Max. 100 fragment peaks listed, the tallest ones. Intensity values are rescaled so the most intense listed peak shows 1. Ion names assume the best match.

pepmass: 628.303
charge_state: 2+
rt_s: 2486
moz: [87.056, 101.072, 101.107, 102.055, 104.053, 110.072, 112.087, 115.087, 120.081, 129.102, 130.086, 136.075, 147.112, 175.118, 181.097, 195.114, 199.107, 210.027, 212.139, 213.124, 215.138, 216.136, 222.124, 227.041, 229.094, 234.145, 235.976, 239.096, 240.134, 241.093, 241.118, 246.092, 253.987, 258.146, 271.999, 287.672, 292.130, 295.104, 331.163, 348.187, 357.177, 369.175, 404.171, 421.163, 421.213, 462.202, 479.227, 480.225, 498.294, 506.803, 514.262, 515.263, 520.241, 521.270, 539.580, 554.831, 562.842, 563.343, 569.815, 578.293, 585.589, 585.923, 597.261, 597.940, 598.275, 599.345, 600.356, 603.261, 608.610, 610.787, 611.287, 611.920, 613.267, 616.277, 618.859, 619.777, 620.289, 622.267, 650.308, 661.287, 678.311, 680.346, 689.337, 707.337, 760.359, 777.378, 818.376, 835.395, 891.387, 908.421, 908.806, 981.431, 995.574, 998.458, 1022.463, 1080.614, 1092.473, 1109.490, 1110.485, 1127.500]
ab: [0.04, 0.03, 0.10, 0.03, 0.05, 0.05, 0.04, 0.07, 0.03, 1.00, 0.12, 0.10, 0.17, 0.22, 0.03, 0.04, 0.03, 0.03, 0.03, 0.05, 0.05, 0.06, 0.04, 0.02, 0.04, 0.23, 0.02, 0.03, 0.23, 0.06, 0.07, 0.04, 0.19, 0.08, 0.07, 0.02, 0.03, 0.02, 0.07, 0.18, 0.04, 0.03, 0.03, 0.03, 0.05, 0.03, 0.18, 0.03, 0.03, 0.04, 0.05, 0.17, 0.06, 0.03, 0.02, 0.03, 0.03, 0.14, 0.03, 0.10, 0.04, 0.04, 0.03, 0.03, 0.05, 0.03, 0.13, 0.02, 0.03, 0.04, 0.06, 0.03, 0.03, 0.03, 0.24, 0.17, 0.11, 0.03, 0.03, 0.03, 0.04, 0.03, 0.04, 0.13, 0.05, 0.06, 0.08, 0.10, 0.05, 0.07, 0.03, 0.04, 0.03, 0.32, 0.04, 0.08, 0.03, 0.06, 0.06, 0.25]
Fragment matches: imm(N) at 87.056; imm(Q) at 101.072; a1 at 101.107; imm(E) at 102.055; imm(M) at 104.053; y1-H2O at 129.102; y1-NH3 at 130.086; imm(Y) at 136.075; y1 at 147.112; y2-H2O at 216.136; y2 at 234.145; b2-H2O at 240.134; b2-NH3 at 241.118; int MN at 246.092; b2 at 258.146; int YQ at 292.130; y3-NH3 at 331.163; y3 at 348.187; int QEV at 357.177; y4-NH3 at 462.202; y4 at 479.227; int YQEV at 520.241; y5 at 578.293; a5 at 650.308; b5-NH3 at 661.287; b5 at 678.311; y6 at 707.337; b6 at 777.378; y7-NH3 at 818.376; y7 at 835.395; b7-NH3 at 891.387; b7 at 908.421; y8-NH3 at 981.431; y8 at 998.458; b8 at 1022.463; b9-NH3 at 1092.473; b9 at 1109.490; b9 M+1 at 1110.485; y9 at 1127.500
Proposed peptide: KEYQEVMNSK
Conf.: 99%
Modified residues: none; Molecular formula: C53H86N14O19S; Monoisotopic mass: 1254.5914 Da; Neutral mass: 1254.591 Da; Termini: one end was not made by the enzyme; Residues the ladder does not order: none

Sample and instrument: The study's record names Homo sapiens and Mus musculus. Protease: trypsin. Instrument of acquisition: Q Exactive.